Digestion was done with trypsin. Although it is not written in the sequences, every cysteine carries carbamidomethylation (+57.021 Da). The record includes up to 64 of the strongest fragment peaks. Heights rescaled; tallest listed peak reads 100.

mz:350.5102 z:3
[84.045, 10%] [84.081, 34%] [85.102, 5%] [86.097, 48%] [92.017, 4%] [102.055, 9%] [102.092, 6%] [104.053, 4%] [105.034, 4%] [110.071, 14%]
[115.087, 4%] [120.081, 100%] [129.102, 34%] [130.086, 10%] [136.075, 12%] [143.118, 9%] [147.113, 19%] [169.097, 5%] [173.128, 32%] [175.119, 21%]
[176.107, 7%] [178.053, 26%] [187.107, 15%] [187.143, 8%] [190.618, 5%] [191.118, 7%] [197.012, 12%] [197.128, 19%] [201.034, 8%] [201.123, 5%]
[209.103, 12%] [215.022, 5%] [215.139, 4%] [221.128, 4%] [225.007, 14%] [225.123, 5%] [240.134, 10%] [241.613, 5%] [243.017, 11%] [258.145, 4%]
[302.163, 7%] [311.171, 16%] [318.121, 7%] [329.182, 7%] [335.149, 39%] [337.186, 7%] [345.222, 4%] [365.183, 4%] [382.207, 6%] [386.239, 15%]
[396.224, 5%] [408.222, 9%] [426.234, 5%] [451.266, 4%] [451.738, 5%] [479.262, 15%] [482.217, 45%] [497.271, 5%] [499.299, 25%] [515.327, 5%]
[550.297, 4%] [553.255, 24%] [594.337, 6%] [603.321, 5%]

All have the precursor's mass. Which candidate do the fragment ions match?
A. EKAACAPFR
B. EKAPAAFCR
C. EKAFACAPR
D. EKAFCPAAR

B fits best. Ion matches (b and y): 3 for A, 9 for B, 3 for C and 3 for D.

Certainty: 99%
Fragment annotation:
84.05 immonium E-H2O
84.08 immonium K-NH3
102.06 a1
120.08 immonium F
175.12 y1
240.13 b2-H2O
241.61 y3²⁺
258.15 b2
311.17 b3-H2O
318.12 y2-NH3
329.18 b3
335.15 y2
408.22 b4-H2O
426.23 b4
479.26 b5-H2O
482.22 y3
497.27 b5
550.30 b6-H2O
553.26 y4